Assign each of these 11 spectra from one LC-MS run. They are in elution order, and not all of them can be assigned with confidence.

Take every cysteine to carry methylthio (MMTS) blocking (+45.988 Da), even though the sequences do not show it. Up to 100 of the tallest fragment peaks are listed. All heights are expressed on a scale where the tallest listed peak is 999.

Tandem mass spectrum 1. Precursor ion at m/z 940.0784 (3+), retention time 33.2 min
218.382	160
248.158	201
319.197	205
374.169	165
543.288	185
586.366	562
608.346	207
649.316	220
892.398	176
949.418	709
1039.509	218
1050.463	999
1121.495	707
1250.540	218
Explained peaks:
248.158 → y2+
319.197 → y3+
649.316 → y6+
892.398 → y8+
949.418 → y9+
1050.463 → y10+
1121.495 → y11+
1250.540 → y12+
374.169 → b4+
Rank 1: GSQTTTNDSKEESTTEATGNESQDATK as its M+1 isotope [0.65]; else SGQTTTNDSKEESTTEATGNESQDATK as its M+1 isotope [0.20]

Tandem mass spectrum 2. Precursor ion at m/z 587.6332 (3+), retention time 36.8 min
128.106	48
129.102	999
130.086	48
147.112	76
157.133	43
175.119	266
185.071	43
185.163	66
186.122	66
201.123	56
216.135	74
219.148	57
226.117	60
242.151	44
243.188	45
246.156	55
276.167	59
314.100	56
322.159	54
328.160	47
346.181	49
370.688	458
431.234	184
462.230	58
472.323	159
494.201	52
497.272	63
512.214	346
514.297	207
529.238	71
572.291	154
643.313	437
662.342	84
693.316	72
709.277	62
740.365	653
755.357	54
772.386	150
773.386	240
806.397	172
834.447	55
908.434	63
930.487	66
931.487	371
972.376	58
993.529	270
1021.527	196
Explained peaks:
175.119 → y1+
431.234 → y3+
643.313 → y5+
322.159 → y5++
740.365 → y6+
370.688 → y6++
773.386 → y13++
216.135 → b2+
908.434 → b8+
1021.527 → b9+
529.238 → y4-NH3+
993.529 → a9+
Rank 1: SKIQDKEGIPPDQQR with a sodium ion in place of a proton (+21.982 Da) (unlocalised) [0.40]; else other [0.60]

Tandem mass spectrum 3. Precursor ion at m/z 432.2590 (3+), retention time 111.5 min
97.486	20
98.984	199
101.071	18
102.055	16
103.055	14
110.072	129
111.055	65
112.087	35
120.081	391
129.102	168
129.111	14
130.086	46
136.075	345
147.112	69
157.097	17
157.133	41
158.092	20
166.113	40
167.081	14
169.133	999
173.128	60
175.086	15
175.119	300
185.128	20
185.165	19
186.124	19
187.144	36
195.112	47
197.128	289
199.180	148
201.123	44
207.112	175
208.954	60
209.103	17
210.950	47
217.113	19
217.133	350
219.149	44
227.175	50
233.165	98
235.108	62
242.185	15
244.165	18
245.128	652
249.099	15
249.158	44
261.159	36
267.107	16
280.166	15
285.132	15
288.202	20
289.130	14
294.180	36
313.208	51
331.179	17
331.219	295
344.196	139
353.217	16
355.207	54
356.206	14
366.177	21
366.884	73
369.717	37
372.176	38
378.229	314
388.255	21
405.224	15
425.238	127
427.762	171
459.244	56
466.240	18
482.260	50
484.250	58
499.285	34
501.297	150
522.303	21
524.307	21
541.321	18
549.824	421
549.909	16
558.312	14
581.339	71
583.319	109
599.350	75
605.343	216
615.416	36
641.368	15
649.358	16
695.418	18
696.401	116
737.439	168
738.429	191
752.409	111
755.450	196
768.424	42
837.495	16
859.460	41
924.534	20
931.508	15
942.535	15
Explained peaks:
175.119 → y1+
331.219 → y2+
166.113 → y2++
280.166 → y4++
755.450 → y6+
378.229 → y6++
427.762 → y7++
501.297 → y8++
549.824 → y9++
366.884 → y9+++
197.128 → b2+
294.180 → b3+
158.092 → y1-NH3+
313.208 → y2-H2O+
541.321 → y4-H2O+
641.368 → y5-NH3+
737.439 → y6-H2O+
738.429 → y6-NH3+
369.717 → y6-NH3++
837.495 → y7-NH3+
522.303 → b5-H2O+
169.133 → a2+
217.133 → internal-PF-CO
245.128 → internal-PF
344.196 → internal-VPF
425.238 → internal-PVLD
581.339 → internal-PVLDR
112.087 → immonium R-NH3
120.081 → immonium F
Rank 1: PVPFVPVLDRR [0.99]

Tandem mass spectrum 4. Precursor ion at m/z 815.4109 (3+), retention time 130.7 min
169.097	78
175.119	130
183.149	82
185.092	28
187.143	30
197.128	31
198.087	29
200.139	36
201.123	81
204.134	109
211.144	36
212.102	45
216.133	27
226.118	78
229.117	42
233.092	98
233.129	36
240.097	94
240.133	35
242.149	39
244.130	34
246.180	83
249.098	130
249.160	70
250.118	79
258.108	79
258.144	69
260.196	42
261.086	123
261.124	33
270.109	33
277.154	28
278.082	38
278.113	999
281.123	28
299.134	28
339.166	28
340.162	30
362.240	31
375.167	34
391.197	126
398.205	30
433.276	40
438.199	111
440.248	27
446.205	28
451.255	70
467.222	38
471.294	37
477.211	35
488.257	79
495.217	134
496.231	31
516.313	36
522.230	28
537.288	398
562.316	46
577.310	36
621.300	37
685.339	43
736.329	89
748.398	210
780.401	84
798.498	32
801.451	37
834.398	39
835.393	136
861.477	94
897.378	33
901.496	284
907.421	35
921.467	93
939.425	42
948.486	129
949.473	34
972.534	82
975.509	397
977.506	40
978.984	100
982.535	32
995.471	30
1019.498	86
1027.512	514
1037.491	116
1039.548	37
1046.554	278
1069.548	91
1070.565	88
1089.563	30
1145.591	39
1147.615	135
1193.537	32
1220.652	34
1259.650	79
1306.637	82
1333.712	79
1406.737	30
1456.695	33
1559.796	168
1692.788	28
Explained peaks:
362.240 → y3+
433.276 → y4+
562.316 → y5+
748.398 → y6+
861.477 → y7+
1046.554 → y9+
1147.615 → y10+
1333.712 → y12+
1559.796 → y14+
780.401 → y14++
921.467 → y18++
978.984 → y19++
1027.512 → y20++
685.339 → y20+++
278.113 → b2+
391.197 → b3+
488.257 → b4+
261.086 → b2-NH3+
250.118 → a2+
212.102 → internal-GGP
226.118 → internal-GPA
270.109 → internal-PN(deam)G
495.217 → internal-PN(deam)GGPA
Rank 1: YNLPN(deam)GGPAPESVTNAIWEASKK [0.90]

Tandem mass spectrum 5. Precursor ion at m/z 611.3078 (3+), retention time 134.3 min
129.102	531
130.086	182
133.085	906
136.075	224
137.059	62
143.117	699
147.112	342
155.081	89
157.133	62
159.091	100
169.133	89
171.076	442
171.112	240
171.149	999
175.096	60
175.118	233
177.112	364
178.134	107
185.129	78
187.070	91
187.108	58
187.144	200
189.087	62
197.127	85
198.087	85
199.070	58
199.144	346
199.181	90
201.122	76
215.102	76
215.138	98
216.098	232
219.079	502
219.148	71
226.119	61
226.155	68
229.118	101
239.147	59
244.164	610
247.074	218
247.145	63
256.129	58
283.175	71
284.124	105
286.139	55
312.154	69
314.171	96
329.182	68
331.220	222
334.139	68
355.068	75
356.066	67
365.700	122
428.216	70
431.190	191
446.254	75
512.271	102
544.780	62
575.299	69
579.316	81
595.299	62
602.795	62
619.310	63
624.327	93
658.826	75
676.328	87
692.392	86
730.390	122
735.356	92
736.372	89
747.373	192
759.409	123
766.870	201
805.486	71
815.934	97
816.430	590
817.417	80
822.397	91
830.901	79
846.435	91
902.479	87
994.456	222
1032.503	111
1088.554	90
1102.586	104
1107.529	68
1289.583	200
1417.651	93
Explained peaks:
147.112 → y1+
244.164 → y2+
902.479 → y7+
1088.554 → y8+
544.780 → y8++
766.870 → y12++
830.901 → y13++
171.112 → b2+
129.102 → y1-H2O+
130.086 → y1-NH3+
226.155 → y2-H2O+
143.117 → a2+
159.091 → immonium W
Rank 1: AVQSELDWMERELPK as its M+1 isotope [0.99]

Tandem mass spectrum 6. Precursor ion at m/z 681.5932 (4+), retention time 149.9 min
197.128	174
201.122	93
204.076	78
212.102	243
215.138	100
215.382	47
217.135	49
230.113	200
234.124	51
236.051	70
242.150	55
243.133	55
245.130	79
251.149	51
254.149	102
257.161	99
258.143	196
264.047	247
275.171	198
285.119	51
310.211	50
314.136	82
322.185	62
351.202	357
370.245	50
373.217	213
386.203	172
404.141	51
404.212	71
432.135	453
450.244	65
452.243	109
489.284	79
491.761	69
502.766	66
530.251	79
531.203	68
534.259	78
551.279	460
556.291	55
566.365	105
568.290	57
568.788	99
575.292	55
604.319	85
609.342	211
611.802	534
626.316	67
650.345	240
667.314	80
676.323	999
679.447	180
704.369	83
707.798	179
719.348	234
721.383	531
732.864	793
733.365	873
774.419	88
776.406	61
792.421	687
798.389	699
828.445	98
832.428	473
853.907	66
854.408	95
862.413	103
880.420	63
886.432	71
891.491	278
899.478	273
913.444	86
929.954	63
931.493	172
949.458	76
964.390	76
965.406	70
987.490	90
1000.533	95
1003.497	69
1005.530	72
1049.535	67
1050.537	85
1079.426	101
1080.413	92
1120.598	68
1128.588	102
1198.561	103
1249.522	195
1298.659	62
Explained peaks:
373.217 → y3+
452.243 → y7++
502.766 → y8++
568.290 → y9++
611.802 → y10++
676.323 → y11++
732.864 → y12++
798.389 → y13++
862.413 → y14++
242.150 → b3+
370.245 → b4+
566.365 → b6+
679.447 → b7+
828.445 → b8+
899.478 → b9+
450.244 → b9++
1000.533 → b10+
1128.588 → b11+
609.342 → y5-NH3+
987.490 → y8-NH3+
667.314 → y11-H2O++
853.907 → y14-NH3++
275.171 → b6-NH3++
491.761 → b10-H2O++
257.161 → internal-AGK
310.211 → internal-PVI
733.365 → y12++ M+1
854.408 → y14-NH3++ M+1
Rank 1: LAGKPVICATQMLESMTYNPRPTR [0.99]

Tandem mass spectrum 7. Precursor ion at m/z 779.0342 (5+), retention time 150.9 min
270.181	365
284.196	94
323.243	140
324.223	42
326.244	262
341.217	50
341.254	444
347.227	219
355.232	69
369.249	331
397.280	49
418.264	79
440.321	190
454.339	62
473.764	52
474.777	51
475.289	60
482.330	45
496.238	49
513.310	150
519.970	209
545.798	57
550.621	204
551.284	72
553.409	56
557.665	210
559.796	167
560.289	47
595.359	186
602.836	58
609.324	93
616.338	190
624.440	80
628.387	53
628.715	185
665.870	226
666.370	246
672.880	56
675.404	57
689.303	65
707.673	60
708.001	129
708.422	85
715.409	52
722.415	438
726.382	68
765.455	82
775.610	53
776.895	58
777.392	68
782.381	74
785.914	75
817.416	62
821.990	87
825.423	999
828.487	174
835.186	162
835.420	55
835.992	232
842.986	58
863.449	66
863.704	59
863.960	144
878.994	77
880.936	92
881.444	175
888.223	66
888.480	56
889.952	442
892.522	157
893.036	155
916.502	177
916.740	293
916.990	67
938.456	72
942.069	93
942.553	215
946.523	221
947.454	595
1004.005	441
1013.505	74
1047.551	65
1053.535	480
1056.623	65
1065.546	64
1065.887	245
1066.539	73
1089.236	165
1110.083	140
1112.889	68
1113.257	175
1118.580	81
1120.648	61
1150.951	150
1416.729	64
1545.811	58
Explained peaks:
347.227 → y3+
418.264 → y4+
475.289 → y5+
675.404 → y7+
946.523 → y9+
473.764 → y9++
726.382 → y13++
776.895 → y14++
825.423 → y15++
550.621 → y15+++
889.952 → y16++
947.454 → y17++
1004.005 → y18++
1053.535 → y19++
1110.083 → y20++
1065.546 → y28+++
1089.236 → y29+++
341.254 → b3+
440.321 → b4+
553.409 → b5+
624.440 → b6+
519.970 → b14+++
835.992 → b15++
557.665 → b15+++
892.522 → b16++
595.359 → b16+++
942.069 → b17++
628.387 → b17+++
1120.648 → b20++
880.936 → y16-H2O++
881.444 → y16-NH3++
938.456 → y17-H2O++
1416.729 → y25-H2O++
323.243 → b3-H2O+
324.223 → b3-NH3+
284.196 → internal-VLA
326.244 → internal-LVL
355.232 → internal-VLAA
397.280 → internal-LVLA
454.339 → internal-KLVL
777.392 → y14++ M+1
1065.887 → y28+++ M+1
Rank 1: VKLVLAAGTWQRPHLIVLDEPTNYLDRDSLGALSK as its M+2 isotope [0.99]

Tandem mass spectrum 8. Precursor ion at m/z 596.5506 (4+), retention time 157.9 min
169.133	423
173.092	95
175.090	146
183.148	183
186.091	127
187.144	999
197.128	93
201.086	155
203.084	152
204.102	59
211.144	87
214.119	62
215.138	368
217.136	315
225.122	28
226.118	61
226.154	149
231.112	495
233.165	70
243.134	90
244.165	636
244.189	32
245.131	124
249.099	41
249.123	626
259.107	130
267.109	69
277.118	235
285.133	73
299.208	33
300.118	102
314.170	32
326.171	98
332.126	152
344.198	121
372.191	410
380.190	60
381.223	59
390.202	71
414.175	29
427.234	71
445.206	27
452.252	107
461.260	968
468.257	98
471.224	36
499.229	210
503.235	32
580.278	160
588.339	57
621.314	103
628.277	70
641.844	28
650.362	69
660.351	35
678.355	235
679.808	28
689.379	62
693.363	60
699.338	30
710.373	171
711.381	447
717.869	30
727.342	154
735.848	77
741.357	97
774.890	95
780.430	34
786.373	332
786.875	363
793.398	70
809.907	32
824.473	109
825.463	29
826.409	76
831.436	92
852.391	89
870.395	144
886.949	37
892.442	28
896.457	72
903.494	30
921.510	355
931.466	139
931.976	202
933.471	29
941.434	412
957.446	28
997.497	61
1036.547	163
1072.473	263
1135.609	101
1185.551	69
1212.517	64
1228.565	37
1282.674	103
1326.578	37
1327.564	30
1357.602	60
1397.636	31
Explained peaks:
244.165 → y2+
381.223 → y3+
468.257 → y4+
711.381 → y6+
824.473 → y7+
921.510 → y8+
461.260 → y8++
1036.547 → y9+
1135.609 → y10+
1282.674 → y11+
641.844 → y11++
710.373 → y12++
774.890 → y13++
831.436 → y14++
931.466 → y16++
621.314 → y16+++
277.118 → b2+
390.202 → b3+
226.154 → y2-H2O+
226.118 → y4-NH3++
693.363 → y6-H2O+
903.494 → y8-H2O+
452.252 → y8-H2O++
886.949 → y15-H2O++
259.107 → b2-H2O+
372.191 → b3-H2O+
503.235 → b4-H2O+
249.123 → a2+
314.170 → internal-AEI
326.171 → internal-DPL
332.126 → internal-MAE
380.190 → internal-IEH
414.175 → internal-EHF
499.229 → internal-HFVD
678.355 → internal-PLDKSH
931.976 → y16++ M+1
Rank 1: EFLMAEIEHFVDPLDKSHPK as its M+1 isotope [0.99]

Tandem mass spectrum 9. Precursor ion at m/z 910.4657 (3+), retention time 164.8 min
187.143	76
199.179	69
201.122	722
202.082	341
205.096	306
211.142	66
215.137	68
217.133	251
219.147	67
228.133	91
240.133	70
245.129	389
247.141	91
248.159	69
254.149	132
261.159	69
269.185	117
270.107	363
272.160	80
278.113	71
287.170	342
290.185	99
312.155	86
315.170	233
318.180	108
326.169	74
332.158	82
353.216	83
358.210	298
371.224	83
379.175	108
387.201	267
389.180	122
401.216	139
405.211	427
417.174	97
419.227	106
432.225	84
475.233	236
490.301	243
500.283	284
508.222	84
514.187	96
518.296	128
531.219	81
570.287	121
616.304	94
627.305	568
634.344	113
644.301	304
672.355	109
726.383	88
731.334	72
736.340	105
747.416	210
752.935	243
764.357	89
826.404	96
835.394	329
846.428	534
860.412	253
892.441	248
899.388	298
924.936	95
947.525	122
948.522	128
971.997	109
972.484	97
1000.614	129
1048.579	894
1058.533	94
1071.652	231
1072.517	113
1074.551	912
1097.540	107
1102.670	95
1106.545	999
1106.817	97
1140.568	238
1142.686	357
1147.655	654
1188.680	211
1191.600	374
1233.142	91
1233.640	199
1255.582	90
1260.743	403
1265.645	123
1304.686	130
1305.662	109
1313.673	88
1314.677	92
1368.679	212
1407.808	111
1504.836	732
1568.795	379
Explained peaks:
379.175 → y3+
508.222 → y4+
899.388 → y7+
1140.568 → y9+
1255.582 → y10+
1368.679 → y11+
1568.795 → y13+
971.997 → y16++
1106.545 → y19++
1191.600 → y21++
1314.677 → y23++
201.122 → b2+
405.211 → b4+
518.296 → b5+
835.394 → y7-CH4SO+
1304.686 → y11-CH4SO+
1074.551 → y19-CH4SO++
1097.540 → y19-H2O++
1305.662 → y23-H2O++
387.201 → b4-H2O+
500.283 → b5-H2O+
490.301 → a5+
270.107 → internal-PGD
318.180 → internal-FGL
417.174 → internal-PGDF
531.219 → internal-PGDFN
644.301 → internal-PGDFNL
Rank 1: TVFGLPGDFNLSLLDKIYEVEGM(ox)R [0.99]

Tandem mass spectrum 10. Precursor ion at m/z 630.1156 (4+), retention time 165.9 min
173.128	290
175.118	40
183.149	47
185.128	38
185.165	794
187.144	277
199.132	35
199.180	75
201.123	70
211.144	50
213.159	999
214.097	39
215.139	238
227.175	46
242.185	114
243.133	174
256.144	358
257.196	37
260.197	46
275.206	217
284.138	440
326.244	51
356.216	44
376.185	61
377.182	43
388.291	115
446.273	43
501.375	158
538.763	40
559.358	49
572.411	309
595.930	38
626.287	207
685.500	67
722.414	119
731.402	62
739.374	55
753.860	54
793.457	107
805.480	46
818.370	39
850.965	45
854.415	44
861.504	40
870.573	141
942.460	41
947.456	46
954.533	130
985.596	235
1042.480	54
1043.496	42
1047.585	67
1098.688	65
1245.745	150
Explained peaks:
275.206 → y2+
388.291 → y3+
501.375 → y4+
572.411 → y5+
685.500 → y6+
870.573 → y8+
985.596 → y9+
1098.688 → y10+
1245.745 → y11+
861.504 → y15++
954.533 → y16++
1047.585 → y17++
213.159 → b2+
326.244 → b3+
257.196 → y2-H2O+
185.165 → a2+
183.149 → internal-LP-CO
185.128 → internal-IA
199.180 → internal-LL-CO
211.144 → internal-LP
227.175 → internal-LL
242.185 → internal-LK
256.144 → internal-PW-CO
284.138 → internal-PW
376.185 → internal-FLD
Rank 1: VLLPWWNSFKFLDGQIALLKK as its M+1 isotope [0.99]

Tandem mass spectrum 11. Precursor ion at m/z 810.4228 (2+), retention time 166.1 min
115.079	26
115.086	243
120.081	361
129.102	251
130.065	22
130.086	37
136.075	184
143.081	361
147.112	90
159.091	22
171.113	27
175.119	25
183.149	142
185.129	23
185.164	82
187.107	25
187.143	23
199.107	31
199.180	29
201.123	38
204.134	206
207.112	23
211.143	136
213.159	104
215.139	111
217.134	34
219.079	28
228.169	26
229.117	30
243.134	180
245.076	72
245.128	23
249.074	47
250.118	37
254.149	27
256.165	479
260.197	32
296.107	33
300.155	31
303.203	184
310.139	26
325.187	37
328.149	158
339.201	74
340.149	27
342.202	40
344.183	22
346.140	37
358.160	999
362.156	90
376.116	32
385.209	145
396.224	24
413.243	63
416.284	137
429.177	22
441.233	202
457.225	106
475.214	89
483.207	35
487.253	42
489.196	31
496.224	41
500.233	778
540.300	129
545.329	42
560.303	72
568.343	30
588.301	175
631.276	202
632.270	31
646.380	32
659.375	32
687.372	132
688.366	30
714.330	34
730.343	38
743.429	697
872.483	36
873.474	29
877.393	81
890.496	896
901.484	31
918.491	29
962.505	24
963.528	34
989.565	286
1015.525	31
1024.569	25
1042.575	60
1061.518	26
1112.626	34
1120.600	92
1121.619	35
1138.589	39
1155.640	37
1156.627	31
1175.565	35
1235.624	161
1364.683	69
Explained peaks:
147.112 → y1+
204.134 → y2+
303.203 → y3+
416.284 → y4+
545.329 → y5+
646.380 → y6+
743.429 → y7+
890.496 → y8+
989.565 → y9+
1120.600 → y10+
1235.624 → y11+
1364.683 → y12+
143.081 → b1+
256.165 → b2+
385.209 → b3+
500.233 → b4+
631.276 → b5+
730.343 → b6+
129.102 → y1-H2O+
130.086 → y1-NH3+
187.107 → y2-NH3+
872.483 → y8-H2O+
873.474 → y8-NH3+
115.086 → a1+
228.169 → a2+
171.113 → internal-PT-CO
185.164 → internal-IV-CO
199.107 → internal-PT
213.159 → internal-IV
215.139 → internal-LE-CO
217.134 → internal-FP-CO
243.134 → internal-LE
245.076 → internal-ED
245.128 → internal-FP
310.139 → internal-PTE-H2O
328.149 → internal-PTE
340.149 → internal-LED-H2O
342.202 → internal-EIV
344.183 → internal-TEI
346.140 → internal-DMV
358.160 → internal-LED
376.116 → internal-EDM
441.233 → internal-PTEI
475.214 → internal-FPTE
540.300 → internal-PTEIV
120.081 → immonium F
Rank 1: (carb)-VLEDMVFPTEIVGK [0.90]

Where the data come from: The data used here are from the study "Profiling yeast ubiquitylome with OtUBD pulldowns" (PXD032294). This sample is of Saccharomyces cerevisiae origin. Yeast grown in YPD to mid-log phase and lysed by cryogrinding with NEM. Lysate was native or urea-denatured, then pulled down with OtUBD or control resin and eluted with glycine pH 2.5. Proteins were MMTS-alkylated, trypsin-digested and analysed by LC-MS/MS on a Q Exactive. Sample conditions: material: whole cell lysate, affinity pulldown eluate; medium: YPD; time: mid-exponential phase. The digest was prepared with trypsin. The mass spectrometer used for acquisition was Q Exactive.